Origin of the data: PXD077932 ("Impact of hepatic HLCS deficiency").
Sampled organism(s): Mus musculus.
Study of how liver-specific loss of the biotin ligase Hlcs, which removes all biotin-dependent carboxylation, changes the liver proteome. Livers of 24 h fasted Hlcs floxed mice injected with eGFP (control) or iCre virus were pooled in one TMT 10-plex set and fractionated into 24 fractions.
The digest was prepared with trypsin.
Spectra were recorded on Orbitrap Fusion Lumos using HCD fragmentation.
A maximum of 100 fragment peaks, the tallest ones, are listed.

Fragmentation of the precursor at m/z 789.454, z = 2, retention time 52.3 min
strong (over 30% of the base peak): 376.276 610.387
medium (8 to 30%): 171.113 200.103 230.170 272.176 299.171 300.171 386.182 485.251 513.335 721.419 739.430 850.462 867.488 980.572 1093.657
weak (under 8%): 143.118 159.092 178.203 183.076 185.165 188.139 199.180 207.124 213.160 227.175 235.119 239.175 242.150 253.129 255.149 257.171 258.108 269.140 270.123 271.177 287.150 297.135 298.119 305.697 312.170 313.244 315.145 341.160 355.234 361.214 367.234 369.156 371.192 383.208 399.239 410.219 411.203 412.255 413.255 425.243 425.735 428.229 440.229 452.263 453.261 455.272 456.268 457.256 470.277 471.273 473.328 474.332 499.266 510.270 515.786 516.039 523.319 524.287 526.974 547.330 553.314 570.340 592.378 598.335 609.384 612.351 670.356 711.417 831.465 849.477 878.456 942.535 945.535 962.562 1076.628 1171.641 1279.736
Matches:
1) VAQWLIQEPHK(+229.16) | secure
Modified residues: a TMT 6/10/11-plex tag on K11
Formula: C71[13C]4H117N18[15N]O18
Monoisotopic mass: 1576.8929 Da
Matched intensity: 80%
Cleavages seen: 9 of 10
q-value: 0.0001
Taxon: Mus musculus
Neutral mass: 1576.893 Da
Labelled peaks: a2 = 143.118, immonium W = 159.092, b2 = 171.113, internal LI-CO = 199.180, internal AQ = 200.103, internal PH-CO = 207.124, internal LI = 227.175, cleaved tag = 230.170, internal PH = 235.119, internal IQ = 242.150, internal QE = 258.108, a3 = 271.177, internal WL-CO = 272.176, internal QW-CO = 287.150, b3 = 299.171, internal WL = 300.171, internal QW = 315.145, internal LIQ = 355.234, internal IQE = 371.192, y1 = 376.276, internal AQW = 386.182, internal WLI = 413.255, y5-H2O²⁺ = 425.243, y5-NH3²⁺ = 425.735, internal QWL = 428.229, a4 = 457.256, b4 = 485.251, internal AQWL = 499.266, y2 = 513.335, y7²⁺ = 547.330, a5 = 570.340, y3-H2O = 592.378, b5 = 598.335, y3 = 610.387, b6 = 711.417, y4-H2O = 721.419, y4 = 739.430, y5-H2O = 849.477, y5-NH3 = 850.462, y5 = 867.488, y6-H2O = 962.562, y6 = 980.572, y7-NH3 = 1076.628, y7 = 1093.657, y8 = 1279.736